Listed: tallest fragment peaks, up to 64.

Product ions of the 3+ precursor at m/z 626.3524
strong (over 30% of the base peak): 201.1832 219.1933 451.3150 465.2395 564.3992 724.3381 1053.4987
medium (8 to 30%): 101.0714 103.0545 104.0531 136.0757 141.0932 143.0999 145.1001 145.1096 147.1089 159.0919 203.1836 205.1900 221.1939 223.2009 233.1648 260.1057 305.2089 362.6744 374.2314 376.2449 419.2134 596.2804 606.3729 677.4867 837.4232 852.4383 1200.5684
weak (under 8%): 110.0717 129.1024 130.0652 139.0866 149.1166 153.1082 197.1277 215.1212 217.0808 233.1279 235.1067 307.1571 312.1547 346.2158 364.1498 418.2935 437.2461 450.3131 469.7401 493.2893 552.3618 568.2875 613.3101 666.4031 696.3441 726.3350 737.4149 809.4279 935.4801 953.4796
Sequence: [+304.2054]-C[+57.0215]MQLTDFILK[+304.2054] (confidence 0.99)
Modified residues: an iTRAQ 8-plex tag on the N-terminus, carbamidomethylation on C1 and an iTRAQ 8-plex tag on K10
Molecular formula: C70[13C]14H141N19[15N]2O22S2
Explained intensity: 50%
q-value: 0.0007
Observed mass: 1876.035 Da
Ions assigned: {"y1": 451.3150, "y2": 564.3992, "y3": 677.4867, "b1": 465.2395, "b2": 596.2804, "b3": 724.3381, "b4": 837.4232, "b6": 1053.4987, "b7": 1200.5684, "a1": 437.2461, "a2": 568.2875, "a3": 696.3441, "a4": 809.4279, "int(TD)": 217.0808, "int(MQ)": 260.1057, "int(TDF)": 364.1498, "Q immonium": 101.0714, "M immonium": 104.0531, "whole tag": 305.2089}
Apparently also in the isolation window: [+304.2054]-STLMDTLFNTK[+304.2054]/3 at m/z 627.02, with b2 493.2893, y2 552.3618, b3 606.3729, y3 666.4031, b4 737.4149, b5 852.4383

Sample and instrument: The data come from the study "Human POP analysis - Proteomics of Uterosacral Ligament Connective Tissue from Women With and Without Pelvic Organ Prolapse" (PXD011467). The material is from Homo sapiens. Enzyme used for proteolysis: trypsin. For these measurements the instrument was Q Exactive.